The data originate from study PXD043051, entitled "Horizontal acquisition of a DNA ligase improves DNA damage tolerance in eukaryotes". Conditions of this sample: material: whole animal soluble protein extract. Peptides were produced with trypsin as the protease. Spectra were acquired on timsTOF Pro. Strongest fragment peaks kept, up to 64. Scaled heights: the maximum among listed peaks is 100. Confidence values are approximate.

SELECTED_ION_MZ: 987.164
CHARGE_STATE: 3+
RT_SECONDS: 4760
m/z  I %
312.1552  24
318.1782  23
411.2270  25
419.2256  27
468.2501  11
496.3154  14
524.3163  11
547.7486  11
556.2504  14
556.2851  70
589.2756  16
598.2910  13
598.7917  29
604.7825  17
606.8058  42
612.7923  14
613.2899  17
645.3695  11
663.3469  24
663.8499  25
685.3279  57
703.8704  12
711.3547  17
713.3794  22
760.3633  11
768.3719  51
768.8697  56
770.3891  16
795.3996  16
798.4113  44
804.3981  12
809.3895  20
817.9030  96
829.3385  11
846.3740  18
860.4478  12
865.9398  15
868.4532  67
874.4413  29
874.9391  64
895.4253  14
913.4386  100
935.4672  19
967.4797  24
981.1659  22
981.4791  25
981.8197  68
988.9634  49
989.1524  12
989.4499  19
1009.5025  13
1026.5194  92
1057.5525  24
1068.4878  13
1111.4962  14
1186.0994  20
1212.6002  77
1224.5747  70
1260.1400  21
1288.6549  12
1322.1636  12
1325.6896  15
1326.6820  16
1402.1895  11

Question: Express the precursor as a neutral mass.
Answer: 2958.470 Da, the result of (m/z minus 1.00728) times 3.

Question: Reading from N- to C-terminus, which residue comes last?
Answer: The residue is lysine (K).

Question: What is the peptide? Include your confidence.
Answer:
  GVNNGFEQHQIPVDVIWLDIEHTNGK (almost certain)

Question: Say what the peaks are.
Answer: 312.1552 = internal-PVD; 318.1782 = y3; 411.2270 = internal-PVDV; 419.2256 = y4; 556.2504 = b10^2; 556.2851 = y5; 589.2756 = b6; 598.2910 = y10-NH3^2; 606.8058 = y10^2; 612.7923 = b11^2; 613.2899 = b11^2 isotope; 663.3469 = y11^2; 663.8499 = y11^2 isotope; 685.3279 = y6; 703.8704 = y12-H2O^2; 768.3719 = b14^2; 768.8697 = b14^2 isotope; 770.3891 = y13^2; 798.4113 = y7; 809.3895 = b15-NH3^2; 817.9030 = b15^2; 829.3385 = b8-NH3; 846.3740 = b8; 865.9398 = b16-NH3^2; 868.4532 = y15^2; 874.4413 = b16^2; 895.4253 = y8-H2O; 913.4386 = y8; 967.4797 = b17^2; 981.1659 = prec-H2O^3; 981.4791 = prec-NH3^3; 981.8197 = prec-NH3^3 isotope; 1009.5025 = y9-NH3; 1026.5194 = y9; 1057.5525 = y18^2; 1111.4962 = b10; 1186.0994 = y20^2; 1212.6002 = y10; 1224.5747 = b11; 1325.6896 = y11; 1326.6820 = y11 isotope; 1402.1895 = y24^2